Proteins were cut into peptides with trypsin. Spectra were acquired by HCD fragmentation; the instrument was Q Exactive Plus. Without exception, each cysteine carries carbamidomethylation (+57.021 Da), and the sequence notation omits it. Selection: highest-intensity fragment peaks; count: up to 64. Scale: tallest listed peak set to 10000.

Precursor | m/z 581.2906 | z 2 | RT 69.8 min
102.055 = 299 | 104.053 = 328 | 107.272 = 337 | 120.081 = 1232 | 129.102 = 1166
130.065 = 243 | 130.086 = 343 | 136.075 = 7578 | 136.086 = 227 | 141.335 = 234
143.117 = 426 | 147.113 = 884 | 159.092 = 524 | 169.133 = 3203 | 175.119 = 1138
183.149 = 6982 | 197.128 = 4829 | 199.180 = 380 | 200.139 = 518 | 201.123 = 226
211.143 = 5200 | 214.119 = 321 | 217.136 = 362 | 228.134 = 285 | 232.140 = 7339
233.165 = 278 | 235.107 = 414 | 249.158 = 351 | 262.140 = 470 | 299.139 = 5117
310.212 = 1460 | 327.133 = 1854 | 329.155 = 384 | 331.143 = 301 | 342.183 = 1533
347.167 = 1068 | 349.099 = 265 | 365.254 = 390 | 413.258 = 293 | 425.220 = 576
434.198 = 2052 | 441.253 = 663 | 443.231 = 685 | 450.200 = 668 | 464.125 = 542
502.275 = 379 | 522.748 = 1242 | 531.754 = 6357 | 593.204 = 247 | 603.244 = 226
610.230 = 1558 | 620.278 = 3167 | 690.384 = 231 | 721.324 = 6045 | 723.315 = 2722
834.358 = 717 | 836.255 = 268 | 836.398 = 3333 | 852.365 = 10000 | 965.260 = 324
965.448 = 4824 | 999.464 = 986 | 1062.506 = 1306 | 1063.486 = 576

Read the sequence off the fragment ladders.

With a charge of 2+, the precursor at m/z 581.2906 amounts to 1160.567 Da as a neutral molecule.

y series | from C-terminus | start H2O + H+ (19.018):
y1 175.119: +156.101 = R
y2 232.140: +57.021 = G
y3 347.167: +115.027 = a mass that would fit D
y4 434.198: +87.031 = S
y5 620.278: +186.080 = W
y6 721.324: +101.046 = T
y7 852.365: +131.041 = M
y8 965.448: +113.083 = L/I
y9 1062.506: +97.058 = P
From the last y ion to the intact peptide (MH+): 99.07 = V

Start at 1.007 (a proton) and follow the b series from the N-terminus:
b2 197.128: +196.121 = a mass that would fit P + V
b3 310.212: +113.084 = L/I
b4 441.253: +131.041 = M

What the steps support is VPLMTWS<115.027>GR; they leave the rest open. Read L as L or I.

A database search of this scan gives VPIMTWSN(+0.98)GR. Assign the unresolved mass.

- N(+0.98): calculated 115.027, observed 115.027
Its calculated mass is 1160.565 Da, and the precursor gives 1160.567.

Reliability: 99%
Peak labels: y7+ at 852.365, y2+ at 232.140, internal PI-CO at 183.149, y9++ at 531.754, y6+ at 721.324, internal PI at 211.143, b2+ at 197.128, y8+ at 965.448, a2+ at 169.133, y5+ at 620.278, y4+ at 434.198, internal PIM at 342.183, b3+ at 310.212, y9+ at 1062.506, y9-H2O++ at 522.748, y1+ at 175.119, y3+ at 347.167, y7-H2O+ at 834.358, internal PIMT at 443.231, b4+ at 441.253, Imm-W at 159.092, y3-H2O+ at 329.155, Imm-M at 104.053, a4+ at 413.258